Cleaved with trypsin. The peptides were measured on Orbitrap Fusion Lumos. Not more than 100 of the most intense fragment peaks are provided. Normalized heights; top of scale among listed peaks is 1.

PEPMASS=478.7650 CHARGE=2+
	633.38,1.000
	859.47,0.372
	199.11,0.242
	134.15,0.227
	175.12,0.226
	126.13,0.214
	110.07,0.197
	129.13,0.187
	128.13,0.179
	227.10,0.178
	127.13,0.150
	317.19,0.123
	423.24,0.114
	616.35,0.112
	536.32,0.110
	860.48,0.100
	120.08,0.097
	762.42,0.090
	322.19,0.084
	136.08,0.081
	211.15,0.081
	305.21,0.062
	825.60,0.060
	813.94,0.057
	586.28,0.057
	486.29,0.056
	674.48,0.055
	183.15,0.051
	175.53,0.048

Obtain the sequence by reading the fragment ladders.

For precursor m/z 478.7650 and charge 2+: neutral mass 955.515 Da.

The y series goes from the C-terminus, and its starting value is water plus a proton (19.018):
y1 175.12: +156.10 = R
y2 322.19: +147.07 = F
y3 423.24: +101.05 = T
y4 536.32: +113.08 = L/I
y5 633.38: +97.06 = P
y6 762.42: +129.04 = E
y7 859.47: +97.05 = P
End of the y ladder to MH+: 97.05 = P

It matches PPEPLTFR, which is 955.513 Da by calculation. The mass differences alone cannot distinguish L from I.

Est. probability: 0.99
Ion assignments: 175.12 -> y(1), 322.19 -> y(2), 423.24 -> y(3), 536.32 -> y(4), 633.38 -> y(5), 317.19 -> y(5)++, 762.42 -> y(6), 859.47 -> y(7), 616.35 -> y(5)-NH3, 183.15 -> internal-PL-CO, 199.11 -> internal-PE-CO, 211.15 -> internal-PL, 227.10 -> internal-PE, 120.08 -> imm(F)